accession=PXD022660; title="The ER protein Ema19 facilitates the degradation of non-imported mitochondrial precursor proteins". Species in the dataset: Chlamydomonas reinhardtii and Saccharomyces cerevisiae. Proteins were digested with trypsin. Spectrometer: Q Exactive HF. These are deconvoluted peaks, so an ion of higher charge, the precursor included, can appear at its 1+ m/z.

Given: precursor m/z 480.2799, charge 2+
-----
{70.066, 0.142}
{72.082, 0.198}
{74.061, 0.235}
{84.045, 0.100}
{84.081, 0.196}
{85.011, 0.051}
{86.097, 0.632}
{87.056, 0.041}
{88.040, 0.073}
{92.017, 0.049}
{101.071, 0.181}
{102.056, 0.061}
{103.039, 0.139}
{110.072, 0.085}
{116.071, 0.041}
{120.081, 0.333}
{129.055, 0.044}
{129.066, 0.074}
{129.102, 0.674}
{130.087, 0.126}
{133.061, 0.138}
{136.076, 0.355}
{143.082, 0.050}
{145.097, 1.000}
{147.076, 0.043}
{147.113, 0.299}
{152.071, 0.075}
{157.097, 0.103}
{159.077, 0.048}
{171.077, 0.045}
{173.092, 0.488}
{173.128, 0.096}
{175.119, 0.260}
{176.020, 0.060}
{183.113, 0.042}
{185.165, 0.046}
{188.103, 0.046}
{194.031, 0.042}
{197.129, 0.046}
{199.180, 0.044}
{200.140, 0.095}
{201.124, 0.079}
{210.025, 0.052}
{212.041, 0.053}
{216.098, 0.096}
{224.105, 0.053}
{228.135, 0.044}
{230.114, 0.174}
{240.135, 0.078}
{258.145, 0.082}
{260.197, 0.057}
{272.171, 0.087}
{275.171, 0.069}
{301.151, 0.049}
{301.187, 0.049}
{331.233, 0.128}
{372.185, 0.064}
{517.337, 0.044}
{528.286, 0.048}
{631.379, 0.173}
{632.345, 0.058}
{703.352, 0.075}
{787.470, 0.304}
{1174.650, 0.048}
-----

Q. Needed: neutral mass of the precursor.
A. First m/z − 1.00728, then × 2: 958.545 Da.

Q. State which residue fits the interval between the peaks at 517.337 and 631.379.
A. The gap comes to 114.042. The residue that fits is asparagine (N), residue mass 114.043.

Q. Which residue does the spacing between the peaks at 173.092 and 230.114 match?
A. The peaks are 57.022 apart, matching glycine (G) with residue mass 57.021.

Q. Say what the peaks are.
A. 147.113 [y1 +K], 260.197 [y2 +I], 331.233 [y3 +A], 517.337 [y5 +SV], 631.379 [y6 +N], 787.470 [y8 +GV], 173.092 [b2 +TA], 230.114 [b3 +G], 129.102 [y1-H2O], 130.087 [y1-NH3], 74.061 [a1], 145.097 [a2], 101.071 [internal AG-CO], 129.066 [internal AG], 157.097 [internal GV], 228.135 [internal AGV], 240.135 [internal SVA-H2O], 258.145 [internal SVA], 301.151 [internal VNS], 372.185 [internal NSVA], 72.082 [V immonium], 84.081 [K-NH3 immonium], 86.097 [L/I immonium], 87.056 [N immonium]

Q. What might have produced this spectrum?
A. {"TAGVNSVAIK": "99%"}

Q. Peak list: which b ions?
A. b2 and b3.

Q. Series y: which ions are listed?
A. y1, y2, y3, y5, y6 and y8.